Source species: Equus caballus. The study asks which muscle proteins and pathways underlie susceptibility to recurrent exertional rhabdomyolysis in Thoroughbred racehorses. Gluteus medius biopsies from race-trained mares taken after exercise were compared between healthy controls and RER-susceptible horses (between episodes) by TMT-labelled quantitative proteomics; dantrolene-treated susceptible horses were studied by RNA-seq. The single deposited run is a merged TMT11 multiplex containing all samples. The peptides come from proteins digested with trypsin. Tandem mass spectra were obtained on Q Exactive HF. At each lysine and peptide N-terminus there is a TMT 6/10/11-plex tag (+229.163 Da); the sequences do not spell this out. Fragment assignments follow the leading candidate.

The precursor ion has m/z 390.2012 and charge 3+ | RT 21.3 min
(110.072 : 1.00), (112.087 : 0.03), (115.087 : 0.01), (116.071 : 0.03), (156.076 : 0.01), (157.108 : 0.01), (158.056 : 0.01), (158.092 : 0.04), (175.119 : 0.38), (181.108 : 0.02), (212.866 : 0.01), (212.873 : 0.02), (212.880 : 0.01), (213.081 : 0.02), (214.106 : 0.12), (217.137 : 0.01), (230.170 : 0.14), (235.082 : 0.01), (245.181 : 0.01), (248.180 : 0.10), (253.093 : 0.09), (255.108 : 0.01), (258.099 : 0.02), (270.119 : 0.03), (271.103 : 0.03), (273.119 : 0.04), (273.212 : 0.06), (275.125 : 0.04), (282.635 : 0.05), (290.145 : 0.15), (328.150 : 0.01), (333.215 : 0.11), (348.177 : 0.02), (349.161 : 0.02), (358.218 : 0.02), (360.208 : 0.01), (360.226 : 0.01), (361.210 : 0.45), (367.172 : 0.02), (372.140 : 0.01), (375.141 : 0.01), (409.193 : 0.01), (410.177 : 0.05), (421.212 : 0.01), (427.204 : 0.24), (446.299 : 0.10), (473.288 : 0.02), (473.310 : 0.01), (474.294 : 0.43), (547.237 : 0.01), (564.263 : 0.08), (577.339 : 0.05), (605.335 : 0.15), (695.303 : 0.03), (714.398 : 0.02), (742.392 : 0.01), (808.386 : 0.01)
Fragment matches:
175.119	y1
290.145	y2
427.204	y3
214.106	y3++
564.263	y4
282.635	y4++
695.303	y5
808.386	y6
361.210	b1
474.294	b2
605.335	b3
742.392	b4
157.108	y1-H2O
158.092	y1-NH3
273.119	y2-NH3
409.193	y3-H2O
410.177	y3-NH3
547.237	y4-NH3
333.215	a1
446.299	a2
577.339	a3
714.398	a4
253.093	internal-HD
275.125	internal-HH
110.072	H immonium
112.087	R-NH3 immonium
230.170	intact tag
Assignment: MLMHHDR - secure
Modified residues: only the fixed ones; Mass error: -2.3 ppm; Explained intensity: 86%; Bonds covered: 6 of 6